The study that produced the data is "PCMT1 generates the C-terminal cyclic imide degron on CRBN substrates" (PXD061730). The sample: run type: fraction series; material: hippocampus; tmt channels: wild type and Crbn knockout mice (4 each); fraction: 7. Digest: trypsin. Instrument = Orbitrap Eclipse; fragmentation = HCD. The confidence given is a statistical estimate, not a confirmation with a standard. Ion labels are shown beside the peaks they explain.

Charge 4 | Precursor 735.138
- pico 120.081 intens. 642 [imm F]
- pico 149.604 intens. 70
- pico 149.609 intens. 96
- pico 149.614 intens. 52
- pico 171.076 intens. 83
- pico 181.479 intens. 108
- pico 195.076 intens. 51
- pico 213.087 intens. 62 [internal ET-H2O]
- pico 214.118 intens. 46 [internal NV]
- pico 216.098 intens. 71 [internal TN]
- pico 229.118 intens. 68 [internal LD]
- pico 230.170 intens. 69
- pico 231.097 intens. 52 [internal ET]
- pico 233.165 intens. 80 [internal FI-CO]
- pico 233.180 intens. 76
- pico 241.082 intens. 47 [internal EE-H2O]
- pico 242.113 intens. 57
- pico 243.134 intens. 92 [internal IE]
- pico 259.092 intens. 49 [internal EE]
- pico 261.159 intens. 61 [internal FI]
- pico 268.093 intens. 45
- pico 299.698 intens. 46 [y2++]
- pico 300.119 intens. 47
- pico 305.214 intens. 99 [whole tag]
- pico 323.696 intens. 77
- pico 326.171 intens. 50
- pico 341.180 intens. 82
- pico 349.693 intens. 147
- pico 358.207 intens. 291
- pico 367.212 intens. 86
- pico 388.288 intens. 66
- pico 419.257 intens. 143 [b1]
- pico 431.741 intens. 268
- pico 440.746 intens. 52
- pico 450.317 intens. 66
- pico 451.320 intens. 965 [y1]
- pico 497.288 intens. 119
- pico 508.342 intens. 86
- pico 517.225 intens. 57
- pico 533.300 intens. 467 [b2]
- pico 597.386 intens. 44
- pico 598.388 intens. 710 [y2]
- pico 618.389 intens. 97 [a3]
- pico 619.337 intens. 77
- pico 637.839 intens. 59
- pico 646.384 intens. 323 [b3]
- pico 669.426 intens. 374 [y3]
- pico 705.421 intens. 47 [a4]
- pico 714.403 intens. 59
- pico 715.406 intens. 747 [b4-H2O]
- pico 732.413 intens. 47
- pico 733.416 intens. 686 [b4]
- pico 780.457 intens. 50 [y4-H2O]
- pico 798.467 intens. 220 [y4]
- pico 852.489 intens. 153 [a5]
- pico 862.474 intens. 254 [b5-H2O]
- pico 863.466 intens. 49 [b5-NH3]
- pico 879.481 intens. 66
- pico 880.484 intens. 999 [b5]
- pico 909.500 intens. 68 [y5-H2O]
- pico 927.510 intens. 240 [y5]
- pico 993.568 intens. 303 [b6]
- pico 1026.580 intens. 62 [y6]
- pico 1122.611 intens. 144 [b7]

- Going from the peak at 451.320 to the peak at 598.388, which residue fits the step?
  The residue mass of phenylalanine (F) is 147.068, which matches the gap of 147.068.

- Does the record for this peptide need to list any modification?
  Yes - a TMTpro tag on the N-terminus and a TMTpro tag on K21.

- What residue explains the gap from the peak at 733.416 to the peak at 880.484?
  Gap: 147.068 | Match: phenylalanine (F) | Residue mass: 147.068

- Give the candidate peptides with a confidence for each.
  #1 [TMTpro]-NNLSFIETSALDSTNVEEAFK[TMTpro]: 0.99

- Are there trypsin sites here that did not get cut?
  None present.

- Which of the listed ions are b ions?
  b1, b2, b3, b4, b5, b6 and b7.

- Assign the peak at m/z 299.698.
  m/z 299.698 is assigned as y2++, that is, the last 2 residues (FK), charge 2+.

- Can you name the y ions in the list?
  y1, y2, y3, y4, y5 and y6.